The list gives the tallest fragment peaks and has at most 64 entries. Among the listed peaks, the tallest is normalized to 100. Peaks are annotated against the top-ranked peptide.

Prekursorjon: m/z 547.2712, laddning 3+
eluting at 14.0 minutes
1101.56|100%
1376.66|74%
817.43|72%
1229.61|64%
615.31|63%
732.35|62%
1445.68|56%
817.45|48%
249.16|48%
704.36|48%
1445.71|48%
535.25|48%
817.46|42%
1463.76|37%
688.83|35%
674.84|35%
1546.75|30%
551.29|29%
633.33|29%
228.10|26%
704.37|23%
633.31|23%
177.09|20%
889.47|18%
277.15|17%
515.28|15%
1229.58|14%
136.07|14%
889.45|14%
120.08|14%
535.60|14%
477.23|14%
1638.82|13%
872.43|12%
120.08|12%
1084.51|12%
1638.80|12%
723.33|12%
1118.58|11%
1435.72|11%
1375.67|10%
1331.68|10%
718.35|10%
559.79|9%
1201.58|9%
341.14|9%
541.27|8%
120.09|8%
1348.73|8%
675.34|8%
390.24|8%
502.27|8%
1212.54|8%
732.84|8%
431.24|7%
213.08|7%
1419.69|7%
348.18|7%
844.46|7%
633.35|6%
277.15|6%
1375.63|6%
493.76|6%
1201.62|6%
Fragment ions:
imm. F	120.08
y2	177.09
int. PDQ	341.14
b8^2	493.76
precursor-H2O^3	541.27
b9^2	551.29
b10^2	615.31
b11^2	688.83
b12^2	732.35
b7-NH3	872.43
b7	889.47
b9-NH3	1084.51
b9	1101.56
b10	1229.61
b11	1376.66
b12-H2O	1445.68
b13-H2O	1546.75
Match: RDLNRSFPDQFSTG (strong)
Elemental formula: C70H106N22O24
Theoretical neutral mass: 1638.7750 Da
Precursor mass error: +10.2 ppm
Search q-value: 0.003
Species: Homo sapiens
Neutral mass: 1638.792 Da
Residues whose order the peaks leave open: R1-F7, T13-G14

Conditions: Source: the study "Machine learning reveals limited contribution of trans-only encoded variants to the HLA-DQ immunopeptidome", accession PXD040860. Material from Homo sapiens was analysed. Sample preparation did not include digestion with a protease. For these measurements the instrument was TripleTOF 5600.